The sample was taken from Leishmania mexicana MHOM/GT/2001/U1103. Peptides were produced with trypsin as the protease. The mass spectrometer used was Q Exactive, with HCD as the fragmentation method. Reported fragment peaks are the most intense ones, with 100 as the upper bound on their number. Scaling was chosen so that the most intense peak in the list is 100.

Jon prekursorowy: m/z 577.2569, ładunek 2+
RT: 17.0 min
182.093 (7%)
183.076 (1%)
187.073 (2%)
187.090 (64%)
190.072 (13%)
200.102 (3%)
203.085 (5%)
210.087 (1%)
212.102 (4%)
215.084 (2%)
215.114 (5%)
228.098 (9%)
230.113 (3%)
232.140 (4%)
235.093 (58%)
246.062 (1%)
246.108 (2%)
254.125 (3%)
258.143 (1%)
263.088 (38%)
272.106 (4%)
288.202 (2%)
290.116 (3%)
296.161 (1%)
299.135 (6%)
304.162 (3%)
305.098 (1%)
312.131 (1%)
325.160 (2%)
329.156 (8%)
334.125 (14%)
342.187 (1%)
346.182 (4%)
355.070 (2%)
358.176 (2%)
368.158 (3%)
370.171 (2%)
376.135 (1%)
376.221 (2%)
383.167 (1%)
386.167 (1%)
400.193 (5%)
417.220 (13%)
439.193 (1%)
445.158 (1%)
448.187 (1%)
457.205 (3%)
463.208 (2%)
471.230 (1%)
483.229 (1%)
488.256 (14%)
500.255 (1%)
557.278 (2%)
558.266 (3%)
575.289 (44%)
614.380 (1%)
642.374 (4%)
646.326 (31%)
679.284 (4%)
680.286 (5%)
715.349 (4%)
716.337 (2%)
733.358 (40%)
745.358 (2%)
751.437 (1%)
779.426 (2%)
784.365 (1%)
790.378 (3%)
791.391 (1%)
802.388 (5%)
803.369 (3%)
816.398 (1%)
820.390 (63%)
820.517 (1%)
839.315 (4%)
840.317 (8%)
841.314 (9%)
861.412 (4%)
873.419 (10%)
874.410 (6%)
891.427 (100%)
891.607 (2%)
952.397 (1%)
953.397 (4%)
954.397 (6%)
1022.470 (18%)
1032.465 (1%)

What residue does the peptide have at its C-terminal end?
G, that is, glycine.

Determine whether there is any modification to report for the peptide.
No, none.

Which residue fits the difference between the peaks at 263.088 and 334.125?
A gap of 71.037 fits alanine (A), residue mass 71.037.

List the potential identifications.
MMASSASAANRG
Estimated confidence: 0.99

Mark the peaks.
232.140  y2
346.182  y3
417.220  y4
488.256  y5
575.289  y6
646.326  y7
733.358  y8
820.390  y9
891.427  y10
1022.470  y11
263.088  b2
334.125  b3
215.114  y2-NH3
329.156  y3-NH3
400.193  y4-NH3
471.230  y5-NH3
557.278  y6-H2O
558.266  y6-NH3
715.349  y8-H2O
716.337  y8-NH3
358.176  y8-H2O²⁺
803.369  y9-NH3
873.419  y10-H2O
235.093  a2
203.085  internal MA
212.102  internal ASA-H2O
228.098  internal ASS-H2O
230.113  internal ASA
246.108  internal ASS
272.106  internal MAS-H2O
290.116  internal MAS
342.187  internal ANR